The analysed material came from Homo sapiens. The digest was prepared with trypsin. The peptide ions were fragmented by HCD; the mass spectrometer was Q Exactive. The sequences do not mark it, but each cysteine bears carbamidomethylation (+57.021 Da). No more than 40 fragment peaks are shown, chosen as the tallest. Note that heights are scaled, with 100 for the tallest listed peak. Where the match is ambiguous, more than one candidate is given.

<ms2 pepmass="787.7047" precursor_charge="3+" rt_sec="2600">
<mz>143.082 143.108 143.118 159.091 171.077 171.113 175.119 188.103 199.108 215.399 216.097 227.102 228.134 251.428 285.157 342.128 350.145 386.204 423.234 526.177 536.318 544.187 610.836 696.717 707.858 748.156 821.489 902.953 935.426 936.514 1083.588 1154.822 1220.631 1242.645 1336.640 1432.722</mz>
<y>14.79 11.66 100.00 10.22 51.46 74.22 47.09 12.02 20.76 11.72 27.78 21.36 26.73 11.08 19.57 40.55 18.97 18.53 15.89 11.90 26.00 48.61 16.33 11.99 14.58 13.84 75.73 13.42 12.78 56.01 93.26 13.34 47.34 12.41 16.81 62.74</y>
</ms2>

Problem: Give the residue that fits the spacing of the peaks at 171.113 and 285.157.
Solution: The gap comes to 114.044. The residue that fits is asparagine (N), residue mass 114.043.

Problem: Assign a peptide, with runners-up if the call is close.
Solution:
* GLNTPEDSDPDHFDTAILFTR 0.99

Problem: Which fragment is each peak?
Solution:
ion	m/z
y1 +R	175.119
y3 +FT	423.234
y4 +L	536.318
y7 +TAI	821.489
y8 +D	936.514
y9 +F	1083.588
y10 +H	1220.631
y12 +PD	1432.722
b2 +GL	171.113
b3 +N	285.157
b4 +T	386.204
y12-H2O++	707.858
a2	143.118
int. NT-CO	188.103
int. TP	199.108
int. NT	216.097
int. PE	227.102
int. LN	228.134
int. PED	342.128
int. PDH	350.145
int. PEDSD	544.187

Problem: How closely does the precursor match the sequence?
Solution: Referenced to the computed m/z of 787.7046, the error is +0.1 ppm.